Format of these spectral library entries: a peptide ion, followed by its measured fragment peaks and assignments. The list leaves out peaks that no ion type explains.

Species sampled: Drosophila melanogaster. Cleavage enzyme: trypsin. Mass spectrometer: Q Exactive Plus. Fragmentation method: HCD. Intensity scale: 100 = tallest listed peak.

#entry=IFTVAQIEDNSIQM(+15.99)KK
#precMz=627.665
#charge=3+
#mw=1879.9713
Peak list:
130.09/9 y_1-17
147.11/15 y_1
171.11/8 VA internal
173.13/31 TV-28 internal
200.10/30 AQ internal
201.12/29 TV internal
233.17/100 a_2
249.12/8 FT internal
261.16/40 b_2
272.16/7 TVA internal
275.21/9 y_2
299.17/12 VAQ internal
344.20/13 b_3-18
362.21/14 b_3
400.22/12 TVAQ internal
422.24/10 y_3
432.73/7 y_7^2+
550.30/15 y_4
611.31/10 y_10^2+
621.66/7 precursor-18^3+
642.36/9 b_6-18
666.34/13 y_11-18^2+
666.83/13 y_11-17^2+
675.34/14 y_11^2+
678.86/19 y_12-64^2+
710.86/65 y_12^2+
750.42/8 y_6
760.39/19 y_13^2+
778.92/22 y_14-64^2+
810.92/69 y_14^2+
852.45/9 y_15-64^2+
864.46/14 y_7
875.45/13 y_15-18^2+
884.45/23 y_15^2+
915.49/8 y_8-64
979.49/19 y_8
1044.53/13 y_9-64
1108.53/44 y_9
1157.62/13 y_10-64
1221.61/26 y_10
1420.71/9 y_12
$$$$
Posterior probability: 99%

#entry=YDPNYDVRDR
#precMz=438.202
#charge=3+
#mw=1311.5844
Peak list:
112.09/3 immonium R-17
136.08/59 immonium Y
175.12/14 y_1
184.11/1 PN-28 internal
212.10/5 PN internal
251.10/20 a_2
273.16/38 y_4^2+
279.10/12 b_2
290.15/2 y_2
345.51/10 y_8^3+
393.14/1 NYD internal
412.21/6 y_6^2+
469.23/12 y_7^2+
490.19/8 b_4
508.75/3 y_8-18^2+
509.24/5 y_8-17^2+
517.75/100 y_8^2+
527.31/3 y_4-18
545.32/2 y_4
575.27/8 y_9^2+
920.42/2 y_7-17
$$$$
Posterior probability: 99%

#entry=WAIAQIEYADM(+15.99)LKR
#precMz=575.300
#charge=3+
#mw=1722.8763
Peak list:
136.08/46 immonium Y
157.13/19 AI-28 internal
159.09/100 immonium W
175.12/35 y_1
185.13/23 AI internal
200.10/41 AQ internal
215.14/10 IE-28 internal
230.13/53 a_2
243.13/9 IE internal
258.12/87 b_2
313.19/32 IAQ internal
371.21/13 b_3
384.22/10 AIAQ internal
456.73/14 y_7^2+
553.28/16 b_5-17
563.33/13 y_4
569.62/22 precursor-17^3+
570.30/12 b_5
577.80/20 y_9^2+
632.82/20 y_10-18^2+
633.32/29 y_10-17^2+
641.83/9 y_10^2+
645.35/18 y_11-64^2+
677.35/47 y_11^2+
685.40/15 y_6-64
701.89/13 y_12-64^2+
733.89/29 y_12^2+
737.41/17 y_13-64^2+
749.40/34 y_6
769.41/26 y_13^2+
795.41/9 b_7-17
848.46/22 y_7-64
912.46/52 y_7
977.51/21 y_8-64
1041.50/50 y_8
1090.59/11 y_9-64
1154.58/33 y_9
$$$$
Posterior probability: 99%

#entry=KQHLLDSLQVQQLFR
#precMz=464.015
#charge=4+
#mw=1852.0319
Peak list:
158.09/5 y_1-17
173.13/7 SL-28 internal
175.12/31 y_1
183.11/9 SL-18 internal
201.12/5 SL internal
228.13/7 QV internal
305.16/9 y_2-17
310.70/5 b_5^2+
322.19/31 y_2
368.21/6 b_6^2+
394.22/5 b_3
402.72/15 b_7-18^2+
411.73/43 b_7^2+
435.27/44 y_3
459.26/24 b_8-18^2+
468.27/51 b_8^2+
523.29/6 b_9-18^2+
523.79/13 b_9-17^2+
532.30/75 b_9^2+
545.32/8 y_4-18
546.30/11 y_4-17
559.82/6 y_9^2+
563.33/100 y_4
573.32/4 b_10-17^2+
581.83/9 b_10^2+
620.39/7 b_5
674.36/37 y_5-17
691.39/50 y_5
735.42/9 b_6
773.43/5 y_6-17
790.46/16 y_6
822.45/20 b_7
935.53/17 b_8
1063.60/10 b_9
$$$$
Posterior probability: 99%

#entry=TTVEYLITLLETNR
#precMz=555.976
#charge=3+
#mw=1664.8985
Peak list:
136.08/6 immonium Y
175.11/15 a_2
175.12/10 y_1
185.09/8 b_2-18
187.14/22 IT-28 internal
197.13/6 IT-18 internal
199.18/7 LI-28 internal
201.12/4 TV internal
203.10/15 b_2
215.14/17 IT internal
227.18/4 LI internal
229.12/7 VE internal
243.13/6 LE internal
272.14/4 y_2-17
277.16/3 YL internal
284.16/8 b_3-18
289.16/5 y_2
293.11/5 EY internal
316.67/7 y_5^2+
328.22/3 LIT internal
373.18/4 y_3-17
390.21/39 y_3
392.18/10 VEY internal
406.20/5 EYL internal
413.20/3 b_4-18
431.21/7 b_4
501.24/8 y_4-18
505.27/4 VEYL internal
519.25/97 y_4
566.28/3 a_5
576.27/12 b_5-18
594.28/12 b_5
614.33/4 y_5-18
632.34/100 y_5
689.35/14 b_6-18
707.36/16 b_6
745.42/32 y_6
802.44/5 b_7-18
820.44/6 b_7
828.46/3 y_7-18
846.47/48 y_7
903.48/12 b_8-18
921.49/3 b_8
959.55/7 y_8
$$$$
Posterior probability: 99%

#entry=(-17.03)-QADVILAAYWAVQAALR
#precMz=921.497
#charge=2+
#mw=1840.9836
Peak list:
136.08/5 immonium Y
159.09/4 immonium W
175.12/13 y_1
185.13/4 LA internal
185.17/2 VI-28 internal
199.18/4 IL-28 internal
213.16/2 VI internal
227.18/3 IL internal
256.17/3 LAA internal
288.20/13 y_2
298.10/3 b_3
298.21/3 ILA internal
359.24/12 y_3
369.18/48 a_4
397.17/92 b_4
430.28/17 y_4
482.26/19 a_5
510.26/100 b_5
558.34/18 y_5
623.34/60 b_6
657.40/19 y_6
694.38/49 b_7
728.44/37 y_7
765.41/30 b_8
914.52/52 y_8
928.48/6 b_9
1077.58/61 y_9
1114.56/6 b_10
1148.62/65 y_10
1219.66/61 y_11
1332.74/43 y_12
1445.83/6 y_13
1483.76/2 b_14
$$$$
Posterior probability: 99%